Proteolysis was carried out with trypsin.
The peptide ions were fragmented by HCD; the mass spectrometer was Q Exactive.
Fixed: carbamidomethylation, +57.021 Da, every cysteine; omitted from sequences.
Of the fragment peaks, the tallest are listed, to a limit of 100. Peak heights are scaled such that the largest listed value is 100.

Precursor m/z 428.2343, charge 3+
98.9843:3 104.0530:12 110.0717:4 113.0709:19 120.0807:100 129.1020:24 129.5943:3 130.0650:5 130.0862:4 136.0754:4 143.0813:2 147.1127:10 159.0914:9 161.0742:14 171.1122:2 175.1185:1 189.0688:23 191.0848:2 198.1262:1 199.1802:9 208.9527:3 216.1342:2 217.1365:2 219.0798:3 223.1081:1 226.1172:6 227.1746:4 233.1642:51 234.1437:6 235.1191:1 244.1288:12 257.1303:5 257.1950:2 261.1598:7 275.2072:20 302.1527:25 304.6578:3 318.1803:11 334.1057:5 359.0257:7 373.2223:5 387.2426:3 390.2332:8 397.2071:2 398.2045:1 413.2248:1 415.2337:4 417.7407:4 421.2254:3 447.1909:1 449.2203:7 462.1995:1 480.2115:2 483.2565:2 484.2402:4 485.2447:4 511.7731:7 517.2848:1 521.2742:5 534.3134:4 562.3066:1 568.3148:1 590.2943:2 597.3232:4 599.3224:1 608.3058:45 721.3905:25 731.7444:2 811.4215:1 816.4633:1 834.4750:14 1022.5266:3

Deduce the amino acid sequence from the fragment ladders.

The neutral mass of the precursor (m/z 428.2343, 3+) is 1281.681 Da.

y fragments, read from the C-terminus, starting with one water and one proton (19.018):
y1 147.1127: +128.0949 = K
y2 275.2072: +128.0945 = K
y3 390.2332: +115.0260 = D
y4 521.2742: +131.0410 = M
y5 608.3058: +87.0316 = S
y6 721.3905: +113.0847 = L/I
y7 834.4750: +113.0845 = L/I
y9 1022.5266: +188.0516 = a mass that would fit G + M
From the last y ion up to MH+: 260.16 = a mass that would fit F + L/I

Stepping through the b ions from the N-terminus, beginning from a proton (1.007):
b2 261.1598: +260.1525 = a mass that would fit F + L/I
b3 318.1803: +57.0205 = G
b4 449.2203: +131.0400 = M
b5 562.3066: +113.0863 = L/I

Result: [260.1525 Da]GMLLSMDKK, incomplete where a mass is shown. Each L may be isoleucine.

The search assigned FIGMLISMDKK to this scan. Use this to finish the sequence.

- FI: calculated 260.152, observed 260.1525
Calculated mass 1281.683 Da; observed 1281.681 Da.

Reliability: 0.99
Peak labels:
104.0530 → immonium M
120.0807 → immonium F
129.1020 → y(1)-H2O
129.5943 → y(2)-NH3 2+
130.0862 → y(1)-NH3
147.1127 → y(1)
161.0742 → int(GM-CO)
171.1122 → int(IG)
189.0688 → int(GM)
191.0848 → int(SM-CO)
199.1802 → int(LI-CO)
216.1342 → int(DK-CO)
219.0798 → int(SM)
227.1746 → int(LI)
233.1642 → a(2)
244.1288 → int(DK)
257.1950 → y(2)-H2O
261.1598 → b(2)
275.2072 → y(2)
302.1527 → int(IGM)
304.6578 → y(5) 2+
318.1803 → b(3)
334.1057 → int(SMD)
390.2332 → y(3)
415.2337 → int(IGML)
417.7407 → y(7) 2+
421.2254 → a(4)
447.1909 → int(ISMD)
449.2203 → b(4)
462.1995 → int(SMDK)
483.2565 → y(8) 2+
511.7731 → y(9) 2+
521.2742 → y(4)
534.3134 → a(5)
562.3066 → b(5)
568.3148 → y(10) 2+
590.2943 → y(5)-H2O
608.3058 → y(5)
721.3905 → y(6)
816.4633 → y(7)-H2O
834.4750 → y(7)
1022.5266 → y(9)